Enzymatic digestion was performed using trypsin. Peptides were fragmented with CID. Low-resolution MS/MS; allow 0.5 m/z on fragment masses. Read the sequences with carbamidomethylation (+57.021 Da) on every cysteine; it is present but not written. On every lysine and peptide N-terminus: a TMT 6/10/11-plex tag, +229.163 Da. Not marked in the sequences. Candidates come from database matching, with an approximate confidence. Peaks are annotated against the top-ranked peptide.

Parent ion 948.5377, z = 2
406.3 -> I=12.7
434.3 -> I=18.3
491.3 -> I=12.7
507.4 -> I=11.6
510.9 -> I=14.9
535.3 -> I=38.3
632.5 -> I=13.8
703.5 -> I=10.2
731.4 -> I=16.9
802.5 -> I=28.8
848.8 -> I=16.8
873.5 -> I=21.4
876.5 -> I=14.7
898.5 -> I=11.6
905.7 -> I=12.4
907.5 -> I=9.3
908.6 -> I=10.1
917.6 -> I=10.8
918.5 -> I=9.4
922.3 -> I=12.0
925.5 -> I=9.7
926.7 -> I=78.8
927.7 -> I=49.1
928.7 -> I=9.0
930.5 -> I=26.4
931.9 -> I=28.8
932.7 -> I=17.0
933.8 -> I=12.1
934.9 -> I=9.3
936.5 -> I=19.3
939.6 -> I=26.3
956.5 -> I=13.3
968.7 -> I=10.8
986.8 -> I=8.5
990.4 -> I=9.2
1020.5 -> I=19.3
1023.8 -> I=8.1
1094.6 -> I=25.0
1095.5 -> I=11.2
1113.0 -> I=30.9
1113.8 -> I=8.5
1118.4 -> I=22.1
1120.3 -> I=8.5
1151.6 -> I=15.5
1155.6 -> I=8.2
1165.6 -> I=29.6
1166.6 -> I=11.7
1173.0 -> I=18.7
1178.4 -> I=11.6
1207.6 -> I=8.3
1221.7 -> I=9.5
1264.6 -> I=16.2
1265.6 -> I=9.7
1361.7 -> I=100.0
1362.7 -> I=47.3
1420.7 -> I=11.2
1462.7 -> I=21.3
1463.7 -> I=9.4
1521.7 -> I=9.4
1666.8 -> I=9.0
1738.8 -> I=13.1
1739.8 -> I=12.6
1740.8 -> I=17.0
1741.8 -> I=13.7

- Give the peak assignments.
  y8 876.5, y10 +FA 1094.6, y11 +A 1165.6, y13 +PV 1361.7, y14 +T 1462.7, b2 +GF 434.3, b3 +T 535.3, b5 +PV 731.4, b6 +A 802.5, b8 +FA 1020.5, b9 +M 1151.6, b12 +LGV 1420.7, b13 +T 1521.7, a2 406.3, a3 507.4, a5 703.5, y6 or b4 632.5, y12 or b10 1264.6, precursor-H2O++ 939.6, y10 isotope 1095.5, y11 isotope 1166.6, y13 isotope 1362.7, y14 isotope 1463.7

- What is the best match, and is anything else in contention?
  GFTPVAFAMLGVTTVR (98%)

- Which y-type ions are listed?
  y8, y10, y11, y13 and y14.

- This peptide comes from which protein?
  Rhomboid domain-containing protein 2 (RHBDD2, Q6NTF9), residues 134 to 149.